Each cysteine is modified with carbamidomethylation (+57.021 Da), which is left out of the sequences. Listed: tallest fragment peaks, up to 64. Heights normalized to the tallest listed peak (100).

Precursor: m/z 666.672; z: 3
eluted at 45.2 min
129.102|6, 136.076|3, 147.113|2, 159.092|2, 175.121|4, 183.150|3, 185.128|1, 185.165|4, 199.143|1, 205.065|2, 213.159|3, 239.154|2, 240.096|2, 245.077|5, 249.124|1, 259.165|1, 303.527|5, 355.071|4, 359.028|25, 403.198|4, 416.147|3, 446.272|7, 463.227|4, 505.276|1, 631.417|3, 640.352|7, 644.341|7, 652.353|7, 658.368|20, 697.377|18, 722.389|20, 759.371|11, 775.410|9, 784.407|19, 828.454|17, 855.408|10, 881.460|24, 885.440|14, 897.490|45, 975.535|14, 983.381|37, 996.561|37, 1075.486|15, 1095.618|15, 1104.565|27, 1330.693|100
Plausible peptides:
#1 M(ox)GLNDQDIVVLSGGHTLGR (99%)
Modified residues: oxidation on M1
Calculated mass: 1997.0000 Da
Matched intensity: 28%
Bond coverage: 9 of 18
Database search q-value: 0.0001
Source protein: L-ascorbate peroxidase (apx1, O49822)
Position in protein: 183-201
Protein's organism: Chlamydomonas reinhardtii
Peak labels: y1 (175.121); b2 (205.065); y4 (446.272); y6 (640.352); y7 (697.377); y15-NH3^2+ (775.410); y8 (784.407); y9 (897.490); y10 (996.561); y11 (1095.618)

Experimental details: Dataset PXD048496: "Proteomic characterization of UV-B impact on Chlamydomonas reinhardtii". Biological source: Chlamydomonas reinhardtii. Proteins were digested with trypsin. The experiment used Q Exactive HF as its mass spectrometer.